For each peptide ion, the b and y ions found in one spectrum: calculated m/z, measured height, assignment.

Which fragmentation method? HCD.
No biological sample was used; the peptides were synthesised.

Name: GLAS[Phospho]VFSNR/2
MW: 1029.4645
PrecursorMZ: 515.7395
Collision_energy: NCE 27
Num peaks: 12
171.113 420 b2
175.119 70 y1
242.150 130 b3
289.162 60 y2
376.194 340 y3
409.148 10 b4
430.687 50 y7(2+)
487.229 120 y8(2+)
523.262 999 y4
622.331 210 y5
789.329 280 y6
860.366 160 y7

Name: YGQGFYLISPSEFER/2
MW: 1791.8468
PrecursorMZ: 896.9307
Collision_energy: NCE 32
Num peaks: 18
175.119 130 y1
221.092 70 b2
304.162 20 y2
349.151 120 b3
406.172 80 b4
553.241 50 b5
580.273 20 y4
667.305 30 y5
716.304 30 b6
764.357 430 y6
829.388 40 b7
851.389 999 y7
942.472 10 b8
964.473 679 y8
1077.557 559 y9
1240.621 649 y10
1387.689 120 y11
1444.711 230 y12

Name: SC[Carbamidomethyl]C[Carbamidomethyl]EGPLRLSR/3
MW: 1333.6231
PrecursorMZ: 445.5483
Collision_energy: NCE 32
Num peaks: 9
175.119 50 y1
248.070 80 b2
262.151 20 y2
371.240 50 y6(2+)
375.235 30 y3
399.751 420 y7(2+)
464.272 270 y8(2+)
544.287 999 y9(2+)
624.303 130 y10(2+)

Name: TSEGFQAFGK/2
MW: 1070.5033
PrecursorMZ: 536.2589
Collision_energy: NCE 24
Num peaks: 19
147.113 40 y1
189.087 719 b2
204.134 280 y2
318.130 70 b3
349.187 20 y6(2+)
351.203 200 y3
375.151 40 b4
422.240 250 y4
442.219 130 y8(2+)
485.735 190 y9(2+)
522.219 30 b5
550.298 190 y5
650.278 20 b6
697.367 180 y6
721.315 30 b7
754.388 899 y7
868.384 30 b8
883.431 999 y8
970.463 170 y9

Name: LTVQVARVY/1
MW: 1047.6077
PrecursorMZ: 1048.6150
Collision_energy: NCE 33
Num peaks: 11
215.139 100 b2
314.207 110 b3
437.251 100 y3
442.266 500 b4
508.288 170 y4
541.334 330 b5
607.356 90 y5
612.372 120 b6
768.473 999 b7
834.483 110 y7
867.541 430 b8

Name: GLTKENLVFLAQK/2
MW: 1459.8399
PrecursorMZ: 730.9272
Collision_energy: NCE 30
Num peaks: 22
147.113 330 y1
171.113 200 b2
272.160 130 b3
275.171 360 y2
346.208 739 y3
459.293 430 y4
529.298 50 b5
558.327 20 b10(2+)
595.351 390 y10(2+)
606.361 999 y5
643.341 190 b6
645.874 769 y11(2+)
702.417 110 y12(2+)
705.429 629 y6
756.425 180 b7
818.513 709 y7
855.493 220 b8
1002.562 140 b9
1115.646 110 b10
1186.683 90 b11
1189.694 210 y10
1290.742 120 y11

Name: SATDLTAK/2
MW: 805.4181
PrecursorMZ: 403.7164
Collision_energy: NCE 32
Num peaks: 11
147.113 310 y1
159.076 639 b2
218.150 440 y2
260.124 40 b3
274.158 20 y5(2+)
319.198 539 y3
324.682 10 y6(2+)
432.282 490 y4
547.309 490 y5
648.356 999 y6
719.393 130 y7

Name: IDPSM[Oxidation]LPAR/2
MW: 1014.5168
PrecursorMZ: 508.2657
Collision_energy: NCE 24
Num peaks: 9
229.118 90 b2
343.209 30 y3
394.210 999 y7(2+)
451.724 70 y8(2+)
456.293 20 y4
603.328 20 y5
690.360 30 y6
787.413 200 y7
902.440 30 y8

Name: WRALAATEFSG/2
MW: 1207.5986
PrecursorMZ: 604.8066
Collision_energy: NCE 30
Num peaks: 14
163.071 390 y2
310.140 140 y3
343.188 30 b2
385.719 20 b7(2+)
439.182 10 y4
450.240 60 b8(2+)
523.775 30 b9(2+)
527.309 50 b4
567.291 50 b10(2+)
598.346 70 b5
669.383 150 b6
770.431 170 b7
899.473 999 b8
1046.542 230 b9

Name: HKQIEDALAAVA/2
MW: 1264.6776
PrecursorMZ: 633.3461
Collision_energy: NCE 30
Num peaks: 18
189.123 310 y2
260.160 60 y3
266.161 30 b2
331.198 30 y4
376.190 30 b6(2+)
394.220 20 b3
411.709 200 b7(2+)
468.251 310 b8(2+)
503.769 999 b9(2+)
507.304 70 b4
539.288 589 b10(2+)
588.822 60 b11(2+)
636.346 100 b5
751.373 80 b6
822.410 160 b7
935.495 140 b8
1006.532 200 b9
1077.569 440 b10

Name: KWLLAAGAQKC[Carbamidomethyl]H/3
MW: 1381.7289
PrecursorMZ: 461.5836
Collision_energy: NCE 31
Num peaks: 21
156.077 999 y1
316.107 40 y2
322.153 30 y5(2+)
350.663 60 y6(2+)
386.182 50 y7(2+)
421.701 50 y8(2+)
428.266 20 b3
444.202 60 y3
478.243 70 y9(2+)
534.785 80 y10(2+)
541.350 30 b4
572.261 30 y4
612.387 90 b5
627.824 50 y11(2+)
643.298 20 y5
683.424 10 b6
700.320 80 y6
740.445 20 b7
771.357 50 y7
842.394 60 y8
955.478 40 y9

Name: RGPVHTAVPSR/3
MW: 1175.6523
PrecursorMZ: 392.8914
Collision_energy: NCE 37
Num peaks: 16
175.119 310 y1
180.106 40 y3(2+)
214.130 150 b2
262.151 50 y2
274.159 280 b5(2+)
311.183 110 b3
315.682 290 y6(2+)
324.682 150 b6(2+)
359.204 569 y3
360.201 120 b7(2+)
410.251 999 b4
458.272 180 y4
529.309 270 y5
547.310 80 b5
630.357 240 y6
767.416 10 y7